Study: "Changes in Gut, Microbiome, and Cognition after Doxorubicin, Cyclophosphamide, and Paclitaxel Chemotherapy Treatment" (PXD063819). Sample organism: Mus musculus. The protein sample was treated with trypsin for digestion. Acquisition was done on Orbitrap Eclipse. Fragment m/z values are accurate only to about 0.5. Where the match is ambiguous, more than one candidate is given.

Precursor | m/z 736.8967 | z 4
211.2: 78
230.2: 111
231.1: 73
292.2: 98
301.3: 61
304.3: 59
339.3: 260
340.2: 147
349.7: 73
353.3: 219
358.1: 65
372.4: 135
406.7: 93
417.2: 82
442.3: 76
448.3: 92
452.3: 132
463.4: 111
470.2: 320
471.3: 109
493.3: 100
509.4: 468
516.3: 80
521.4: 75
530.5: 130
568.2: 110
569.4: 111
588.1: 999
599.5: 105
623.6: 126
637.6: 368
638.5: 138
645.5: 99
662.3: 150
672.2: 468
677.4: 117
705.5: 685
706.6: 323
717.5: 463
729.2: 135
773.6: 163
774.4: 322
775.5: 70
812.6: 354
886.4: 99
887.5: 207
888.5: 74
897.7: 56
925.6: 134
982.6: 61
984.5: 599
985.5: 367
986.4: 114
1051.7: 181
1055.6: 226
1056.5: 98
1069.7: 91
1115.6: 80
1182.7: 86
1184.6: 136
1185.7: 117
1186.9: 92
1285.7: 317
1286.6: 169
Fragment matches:
m/z 301.3: b1
m/z 304.3: y2
m/z 353.3: b5(2+)
m/z 372.4: b2
m/z 417.2: y3
m/z 509.4: b3
m/z 516.3: y4
m/z 521.4: b9-18(2+)
m/z 530.5: b9(2+)
m/z 588.1: b10(2+)
m/z 637.6: b11(2+)
m/z 645.5: y5
m/z 677.4: a5
m/z 705.5: b5
m/z 706.6: b5 isotope
m/z 717.5: b12(2+)
m/z 774.4: y6
m/z 775.5: y6 isotope
m/z 886.4: y15(2+)
m/z 887.5: y7
m/z 888.5: y7 isotope
m/z 984.5: y8
m/z 985.5: y8 isotope
m/z 1055.6: y9
m/z 1056.5: y9 isotope
m/z 1184.6: y10
m/z 1185.7: y10 isotope
m/z 1285.7: y11
m/z 1286.6: y11 isotope
Peptide call: [TMT6plex]-AAHPVPGSLDVC[Carbamidomethyl]LITEAPLEEVIER
Estimated probability: 99%
PTMs: a TMT 6/10/11-plex tag on the N-terminus and carbamidomethylation on C12; Formula: C127[13C]4H215N32[15N]O41S; Calculated monoisotopic mass: 2943.5578 Da; Intensity explained: 60%; Bond coverage: 18 of 24; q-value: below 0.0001; Source protein: Glyoxalase domain-containing protein 5 (Glod5, Q9D8I3); Observed mass: 2943.558 Da